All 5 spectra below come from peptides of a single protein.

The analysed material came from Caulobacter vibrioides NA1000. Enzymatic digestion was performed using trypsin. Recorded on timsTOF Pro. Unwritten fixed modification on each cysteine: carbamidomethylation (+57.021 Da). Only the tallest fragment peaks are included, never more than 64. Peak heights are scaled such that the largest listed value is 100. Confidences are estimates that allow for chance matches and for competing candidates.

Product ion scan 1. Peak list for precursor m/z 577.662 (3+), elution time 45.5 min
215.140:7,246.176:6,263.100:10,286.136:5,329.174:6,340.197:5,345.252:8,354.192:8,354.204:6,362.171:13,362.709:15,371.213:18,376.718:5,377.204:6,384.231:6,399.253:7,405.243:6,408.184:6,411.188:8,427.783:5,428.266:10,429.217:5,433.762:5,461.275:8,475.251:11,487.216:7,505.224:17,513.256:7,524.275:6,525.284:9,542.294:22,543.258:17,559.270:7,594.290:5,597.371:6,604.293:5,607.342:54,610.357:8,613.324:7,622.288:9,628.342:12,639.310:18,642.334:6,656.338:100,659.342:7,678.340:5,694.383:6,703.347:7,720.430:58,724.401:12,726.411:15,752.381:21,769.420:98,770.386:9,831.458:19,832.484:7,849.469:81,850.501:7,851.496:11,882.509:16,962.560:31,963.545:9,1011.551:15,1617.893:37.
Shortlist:
  IGDKQNLLEIFDVVK, secure, 99%
Peak annotations:
* 246.18 = y2
* 345.25 = y3
* 607.34 = y5
* 720.43 = y6
* 849.47 = y7
* 962.56 = y8
* 1617.89 = y14
* 286.14 = b3
* 542.29 = b5
* 656.34 = b6
* 769.42 = b7
* 882.51 = b8
* 1011.55 = b9
* 831.46 = y7-H2O
* 524.28 = b5-H2O
* 639.31 = b6-NH3
* 752.38 = b7-NH3
* 628.34 = a6
* 362.17 = internal FDV

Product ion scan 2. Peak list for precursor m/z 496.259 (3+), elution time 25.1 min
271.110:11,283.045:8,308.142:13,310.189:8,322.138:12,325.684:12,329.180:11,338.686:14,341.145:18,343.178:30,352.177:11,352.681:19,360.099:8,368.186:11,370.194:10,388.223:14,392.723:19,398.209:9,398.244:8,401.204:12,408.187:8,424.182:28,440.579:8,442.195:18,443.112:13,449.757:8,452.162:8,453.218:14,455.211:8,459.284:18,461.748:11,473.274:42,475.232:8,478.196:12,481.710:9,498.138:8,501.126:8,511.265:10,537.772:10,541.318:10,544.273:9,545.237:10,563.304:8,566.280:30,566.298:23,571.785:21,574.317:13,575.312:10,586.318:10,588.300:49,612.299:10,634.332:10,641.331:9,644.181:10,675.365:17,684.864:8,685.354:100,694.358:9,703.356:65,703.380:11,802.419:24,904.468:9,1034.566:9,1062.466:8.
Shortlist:
  TDVHIHVPDGATPK, secure, 99%
Peak annotations:
* 473.27 = y5
* 588.30 = y6
* 685.35 = y7
* 343.18 = y7++
* 1034.57 = y10
* 586.32 = y11++
* 453.22 = b4
* 566.30 = b5
* 703.36 = b6
* 352.18 = b6++
* 802.42 = b7
* 571.79 = b11++
* 398.24 = y4-H2O
* 904.47 = y9-NH3
* 341.15 = internal PDGA
* 442.20 = internal PDGAT

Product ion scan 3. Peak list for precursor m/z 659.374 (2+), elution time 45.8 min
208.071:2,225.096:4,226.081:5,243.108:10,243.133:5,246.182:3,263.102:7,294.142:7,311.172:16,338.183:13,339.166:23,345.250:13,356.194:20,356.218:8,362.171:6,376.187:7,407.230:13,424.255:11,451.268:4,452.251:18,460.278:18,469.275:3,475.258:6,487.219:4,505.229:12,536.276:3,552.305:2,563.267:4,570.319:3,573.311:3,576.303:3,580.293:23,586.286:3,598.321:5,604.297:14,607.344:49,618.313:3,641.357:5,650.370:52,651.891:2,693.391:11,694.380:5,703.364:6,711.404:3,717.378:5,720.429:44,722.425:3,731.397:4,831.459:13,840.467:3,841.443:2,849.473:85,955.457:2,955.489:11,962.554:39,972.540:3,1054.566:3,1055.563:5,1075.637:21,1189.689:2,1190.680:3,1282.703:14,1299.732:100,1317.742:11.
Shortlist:
  QNLLEIFDVVK, secure, 99%
Peak annotations:
* 246.18 = y2
* 345.25 = y3
* 460.28 = y4
* 607.34 = y5
* 720.43 = y6
* 849.47 = y7
* 962.55 = y8
* 1075.64 = y9
* 1189.69 = y10
* 243.11 = b2
* 356.19 = b3
* 469.28 = b4
* 598.32 = b5
* 711.40 = b6
* 831.46 = y7-H2O
* 225.10 = b2-H2O
* 226.08 = b2-NH3
* 338.18 = b3-H2O
* 339.17 = b3-NH3
* 451.27 = b4-H2O
* 452.25 = b4-NH3
* 693.39 = b6-H2O
* 694.38 = b6-NH3
* 840.47 = b7-H2O
* 841.44 = b7-NH3
* 955.49 = b8-H2O
* 1054.57 = b9-H2O
* 650.37 = precursor-H2O++
* 1317.74 = precursor
* 243.13 = internal LE
* 263.10 = internal FD
* 356.22 = internal LLE
* 362.17 = internal FDV
* 376.19 = internal IFD
* 475.26 = internal IFDV
* 505.23 = internal EIFD

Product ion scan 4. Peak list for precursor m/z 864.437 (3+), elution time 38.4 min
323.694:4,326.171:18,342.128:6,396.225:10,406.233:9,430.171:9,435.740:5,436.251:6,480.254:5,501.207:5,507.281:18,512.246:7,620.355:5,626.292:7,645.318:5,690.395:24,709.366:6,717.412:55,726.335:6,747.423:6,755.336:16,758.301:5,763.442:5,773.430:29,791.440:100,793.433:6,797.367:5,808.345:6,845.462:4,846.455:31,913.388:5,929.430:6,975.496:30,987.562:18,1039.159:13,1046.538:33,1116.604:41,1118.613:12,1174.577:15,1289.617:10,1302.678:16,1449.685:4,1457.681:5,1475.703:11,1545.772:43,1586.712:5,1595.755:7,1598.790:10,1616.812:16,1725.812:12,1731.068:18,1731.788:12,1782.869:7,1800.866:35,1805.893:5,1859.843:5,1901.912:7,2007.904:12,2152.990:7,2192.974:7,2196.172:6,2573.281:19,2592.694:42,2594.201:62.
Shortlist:
  HALTGPLTPVEWNEAEEPITTSAK, secure, 99%
Peak annotations:
* 406.23 = y4
* 507.28 = y5
* 620.36 = y6
* 717.41 = y7
* 846.46 = y8
* 975.50 = y9
* 1046.54 = y10
* 1289.62 = y12
* 645.32 = y12++
* 1475.70 = y13
* 1800.87 = y16
* 1901.91 = y17
* 480.25 = b5
* 690.40 = b7
* 791.44 = b8
* 396.23 = b8++
* 987.56 = b10
* 1116.60 = b11
* 1302.68 = b12
* 1545.77 = b14
* 1616.81 = b15
* 1457.68 = y13-H2O
* 1586.71 = y14-H2O
* 1782.87 = y16-H2O
* 773.43 = b8-H2O
* 435.74 = b9-H2O++
* 1598.79 = b15-H2O
* 929.43 = b17-NH3++
* 763.44 = a8
* 326.17 = internal PVE
* 430.17 = internal EWN
* 501.21 = internal WNEA
* 512.25 = internal PVEW
* 626.29 = internal PVEWN
* 755.34 = internal PVEWNE

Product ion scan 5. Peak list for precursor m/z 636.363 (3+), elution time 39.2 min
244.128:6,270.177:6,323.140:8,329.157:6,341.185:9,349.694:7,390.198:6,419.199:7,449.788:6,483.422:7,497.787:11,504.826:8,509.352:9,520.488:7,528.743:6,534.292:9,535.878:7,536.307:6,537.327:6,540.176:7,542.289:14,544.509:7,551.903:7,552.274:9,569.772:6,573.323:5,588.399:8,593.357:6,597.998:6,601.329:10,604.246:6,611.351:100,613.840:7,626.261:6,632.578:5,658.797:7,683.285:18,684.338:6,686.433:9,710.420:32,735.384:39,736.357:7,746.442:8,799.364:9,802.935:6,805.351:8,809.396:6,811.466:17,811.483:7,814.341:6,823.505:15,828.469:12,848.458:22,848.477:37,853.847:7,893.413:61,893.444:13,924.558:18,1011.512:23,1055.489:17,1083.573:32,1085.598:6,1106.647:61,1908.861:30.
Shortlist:
  TNSLKGPILCLVGPPGVGK, secure, 99%
Peak annotations:
* 611.35 = y7
* 710.42 = y8
* 823.51 = y9
* 746.44 = y15++
* 601.33 = b6
* 349.69 = b7++
* 811.47 = b8
* 924.56 = b9
* 802.94 = b16++
* 341.19 = b7-NH3++

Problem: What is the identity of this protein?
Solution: Lon protease (lon, B8GX12).

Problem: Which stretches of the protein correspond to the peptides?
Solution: IGDKQNLLEIFDVVK (173-187), QNLLEIFDVVK (177-187), TNSLKGPILCLVGPPGVGK (340-358), TDVHIHVPDGATPK (657-670), HALTGPLTPVEWNEAEEPITTSAK (764-787).

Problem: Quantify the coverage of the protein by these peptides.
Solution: Coverage 9% (72/799 residues).